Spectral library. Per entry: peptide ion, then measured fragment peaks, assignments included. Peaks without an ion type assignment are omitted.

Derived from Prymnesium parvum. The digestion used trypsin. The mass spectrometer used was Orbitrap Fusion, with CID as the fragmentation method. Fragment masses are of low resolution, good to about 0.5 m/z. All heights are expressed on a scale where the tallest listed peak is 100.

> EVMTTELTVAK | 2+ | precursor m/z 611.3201
317.2	17	y3
418.4	80	y4
443.3	59	b4-H2O
497.2	31	y9++
602.3	100	precursor-H2O++
660.4	62	y6
673.4	19	b6-H2O
761.5	59	y7
762.5	19	y7 isotope
804.3	19	b7
862.4	45	y8
863.5	19	y8 isotope
993.5	59	y9
994.6	33	y9 isotope
1057.6	24	b10-H2O
Probability: 99%

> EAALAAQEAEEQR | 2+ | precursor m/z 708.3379
303.3	15	y2
367.1	16	b4-H2O
432.1	34	y3
456.3	24	b5
480.7	12	y8++
527.3	12	b6
561.3	28	y4
608.3	10	y11++
632.3	30	y5
699.4	100	precursor-H2O++
761.5	16	y6
766.3	11	b8-H2O
855.3	18	b9
889.2	31	y7
960.4	49	y8
961.5	10	y8 isotope
1031.3	24	y9
1268.5	9	y12-H2O
Probability: 99%

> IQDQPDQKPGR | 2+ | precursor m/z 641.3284
242.1	23	b2
311.2	10	y3-H2O
329.2	51	y3 or a3
357.2	11	b3
454.2	24	y8-H2O++
457.3	20	y4
485.2	21	b4
585.4	51	y5
632.3	56	precursor-H2O++
797.5	100	y7
925.6	14	y8
936.5	9	b8-NH3
953.6	10	b8
1040.5	40	y9
Probability: 99%

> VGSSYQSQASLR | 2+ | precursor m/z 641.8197
375.2	9	y3
446.2	8	y4
476.1	7	b5-H2O
563.9	7	y10++
574.3	9	y5
632.7	100	precursor-H2O++
661.5	18	y6
771.5	22	y7-H2O
789.5	20	y7
952.6	11	y8
1039.7	5	y9
Probability: 99%

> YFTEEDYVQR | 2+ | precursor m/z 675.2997
283.2	42	a2
303.1	17	y2
311.2	31	b2
394.1	4	b3-H2O
402.3	19	y3
412.2	13	b3
511.2	11	y8-H2O++
520.2	10	y8++
523.2	6	b4-H2O
541.2	11	b4
565.3	19	y4
652.3	5	b5-H2O
666.3	87	precursor-H2O++
680.5	16	y5
681.4	7	y5 isotope
785.4	6	b6
809.4	29	y6
810.2	6	y6 isotope
938.5	31	y7
939.5	5	y7 isotope
948.3	3	b7
1039.5	100	y8
1040.4	42	y8 isotope
1047.5	11	b8
1048.4	3	b8 isotope
1175.5	4	b9
Probability: 99%